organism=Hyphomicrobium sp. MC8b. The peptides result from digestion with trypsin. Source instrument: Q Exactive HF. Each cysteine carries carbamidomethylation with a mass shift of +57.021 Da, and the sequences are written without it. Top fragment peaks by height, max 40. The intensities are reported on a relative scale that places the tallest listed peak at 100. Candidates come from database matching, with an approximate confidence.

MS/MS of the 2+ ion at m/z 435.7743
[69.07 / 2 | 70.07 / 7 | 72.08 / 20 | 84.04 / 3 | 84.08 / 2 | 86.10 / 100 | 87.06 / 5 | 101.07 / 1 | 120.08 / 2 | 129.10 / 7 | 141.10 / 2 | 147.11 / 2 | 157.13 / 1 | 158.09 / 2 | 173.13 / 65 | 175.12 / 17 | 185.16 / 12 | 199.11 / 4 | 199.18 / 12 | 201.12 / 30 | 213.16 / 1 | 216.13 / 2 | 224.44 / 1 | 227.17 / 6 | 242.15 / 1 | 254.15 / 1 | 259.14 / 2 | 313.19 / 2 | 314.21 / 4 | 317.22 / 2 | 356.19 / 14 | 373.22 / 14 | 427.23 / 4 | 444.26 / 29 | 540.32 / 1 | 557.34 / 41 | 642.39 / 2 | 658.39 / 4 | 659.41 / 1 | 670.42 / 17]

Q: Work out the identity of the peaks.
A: {"175.12": "y1", "373.22": "y3", "444.26": "y4", "557.34": "y5", "670.42": "y6", "201.12": "b2", "314.21": "b3", "158.09": "y1-17", "259.14": "y2-17", "356.19": "y3-17", "427.23": "y4-17", "540.32": "y5-17", "173.13": "a2", "199.11": "internal PT", "199.18": "internal LI-28", "227.17": "internal LI", "70.07": "imm P", "86.10": "imm L/I"}

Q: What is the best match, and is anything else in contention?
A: SLILAPTR - 99%

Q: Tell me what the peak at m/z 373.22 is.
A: For m/z 373.22, the assignment is y3: the last 3 residues (PTR), charge 1+.

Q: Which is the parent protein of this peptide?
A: DEAD-box ATP-dependent RNA helicase RhpA (SAMN04488557_0951, A0A1I7N0V1, Hyphomicrobium facile), residues 78 to 85 (shared; other genes: 1).

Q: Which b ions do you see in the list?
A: b2 and b3.